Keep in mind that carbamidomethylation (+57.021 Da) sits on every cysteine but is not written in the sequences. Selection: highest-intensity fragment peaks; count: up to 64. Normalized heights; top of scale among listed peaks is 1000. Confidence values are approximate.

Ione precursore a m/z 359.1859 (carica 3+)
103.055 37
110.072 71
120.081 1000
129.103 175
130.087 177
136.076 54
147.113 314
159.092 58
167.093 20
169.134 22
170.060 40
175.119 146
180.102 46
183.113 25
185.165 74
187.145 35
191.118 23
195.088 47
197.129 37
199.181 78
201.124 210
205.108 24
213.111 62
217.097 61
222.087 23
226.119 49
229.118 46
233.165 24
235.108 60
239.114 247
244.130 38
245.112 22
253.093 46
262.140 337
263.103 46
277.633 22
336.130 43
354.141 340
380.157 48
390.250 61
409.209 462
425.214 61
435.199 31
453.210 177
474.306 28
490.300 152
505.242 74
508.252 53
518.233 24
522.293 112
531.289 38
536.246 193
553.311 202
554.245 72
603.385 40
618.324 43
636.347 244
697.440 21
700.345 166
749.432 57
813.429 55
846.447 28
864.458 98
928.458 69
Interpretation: THDVTIFDK
Assignment confidence: 99%
Mods: none | Precursor error: +1.2 ppm | Backbone bonds with an ion: 7 of 8 | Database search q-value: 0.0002 | Protein: Signal peptidase complex subunit 3 (Tb05.1P6.520, Q57ZR2) | Taxon: Trypanosoma brucei
Identified fragments:
y1 147.113
y2 262.140
y3 409.209
y3 2+ 205.108
y4 522.293
b2 239.114
b3 354.141
b4 453.210
b5 2+ 277.633
y1-H2O 129.103
y1-NH3 130.087
y2-H2O 244.130
y2-NH3 245.112
b3-H2O 336.130
b4-H2O 435.199
b5-H2O 536.246
a4 425.214
internal-VT-H2O 183.113
internal-VT 201.124
internal-FD-CO 235.108
internal-HD 253.093
internal-FD 263.103
immonium H 110.072
immonium F 120.081

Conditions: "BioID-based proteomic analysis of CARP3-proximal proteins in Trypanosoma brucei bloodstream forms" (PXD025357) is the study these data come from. In terms of species, the sample is from Trypanosoma brucei. Recorded for this sample: material: cells; time: bloodstream form. Enzyme used for proteolysis: trypsin. Data were collected on Q Exactive. Fragment m/z values are singly charged equivalents where a charge could be assigned, and as recorded otherwise.